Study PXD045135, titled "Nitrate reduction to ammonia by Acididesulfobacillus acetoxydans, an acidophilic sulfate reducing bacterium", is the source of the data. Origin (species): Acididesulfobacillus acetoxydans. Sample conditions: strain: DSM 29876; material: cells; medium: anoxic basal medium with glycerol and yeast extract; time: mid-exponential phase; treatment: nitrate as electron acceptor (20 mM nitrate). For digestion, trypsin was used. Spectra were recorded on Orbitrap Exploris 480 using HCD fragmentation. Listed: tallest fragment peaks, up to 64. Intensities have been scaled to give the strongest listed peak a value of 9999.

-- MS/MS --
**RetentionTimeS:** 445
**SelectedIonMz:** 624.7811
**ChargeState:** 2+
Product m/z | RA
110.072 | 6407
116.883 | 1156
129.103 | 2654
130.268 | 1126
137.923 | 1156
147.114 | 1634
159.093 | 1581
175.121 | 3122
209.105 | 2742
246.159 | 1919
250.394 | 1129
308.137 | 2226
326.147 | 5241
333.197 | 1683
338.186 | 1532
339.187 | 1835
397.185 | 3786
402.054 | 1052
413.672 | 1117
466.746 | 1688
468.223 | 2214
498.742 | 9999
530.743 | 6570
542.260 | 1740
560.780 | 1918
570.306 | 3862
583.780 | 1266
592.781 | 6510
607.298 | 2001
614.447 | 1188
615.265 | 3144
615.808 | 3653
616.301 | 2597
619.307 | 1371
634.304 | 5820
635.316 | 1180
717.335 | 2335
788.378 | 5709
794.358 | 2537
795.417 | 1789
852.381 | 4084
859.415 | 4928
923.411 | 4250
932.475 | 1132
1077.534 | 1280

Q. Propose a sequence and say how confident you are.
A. TSHAAM[Oxidation]PGM[Oxidation]WK (0.99)

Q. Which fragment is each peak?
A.
110.072: immonium H
129.103: y1-18
147.114: y1
159.093: immonium W
308.137: b6(2+)
326.147: b3
333.197: y2
397.185: b4
468.223: b5
498.742: y9-64(2+)
530.743: y9(2+)
570.306: y5-64
592.781: parent-64(2+)
615.265: b6
634.304: y5
788.378: y7-64
852.381: y7
859.415: y8-64
923.411: y8

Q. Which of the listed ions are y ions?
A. y1, y2, y5, y7, y8 and y9.

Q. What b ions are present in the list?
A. b3, b4, b5 and b6.

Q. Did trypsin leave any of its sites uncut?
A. No missed cleavages.